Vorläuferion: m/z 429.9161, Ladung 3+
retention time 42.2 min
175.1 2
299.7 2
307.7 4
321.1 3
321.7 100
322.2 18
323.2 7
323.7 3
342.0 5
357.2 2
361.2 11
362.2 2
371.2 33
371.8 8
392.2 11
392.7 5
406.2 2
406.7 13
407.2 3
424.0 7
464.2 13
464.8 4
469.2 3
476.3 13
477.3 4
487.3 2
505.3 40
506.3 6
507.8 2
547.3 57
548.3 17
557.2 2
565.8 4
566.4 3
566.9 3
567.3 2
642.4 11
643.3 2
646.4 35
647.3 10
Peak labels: 175.1 [y1], 361.2 [y3], 476.3 [y4], 547.3 [y5], 646.4 [y6], 323.7 [y6++], 392.2 [y7++], 406.2 [b1], 505.3 [b2], 642.4 [b3], 321.7 [b3++], 371.2 [b4++], 406.7 [b5++], 464.2 [b6++], 507.8 [b7++], 487.3 [b2-H2O], 506.3 [b2 isotope], 548.3 [y5 isotope], 643.3 [b3 isotope], 647.3 [y6 isotope]
Sequence: (tmtpro)-TVHVADSVR (confident)
Mods: a TMTpro tag on the N-terminus
Elemental formula: C49[13C]7H95N15[15N]2O17
Monoisotopic mass: 1286.7267 Da
Precursor mass error: -0.2 ppm
Cleavages seen: 8 of 8
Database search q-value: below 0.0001
Protein match: MoxR-like ATPase (KY5_2074, A0A291Q658)
Residues: 223-231
Species: Streptomyces formicae
Neutral mass: 1286.726 Da
Order not shown by the fragments: none

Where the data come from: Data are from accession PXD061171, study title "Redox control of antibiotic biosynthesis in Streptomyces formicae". Sample origin: Streptomyces formicae. Proteins were proteolysed with trypsin. The mass spectrometer used was Orbitrap Eclipse, with CID as the fragmentation method. Fragment tolerance: 0.5 m/z.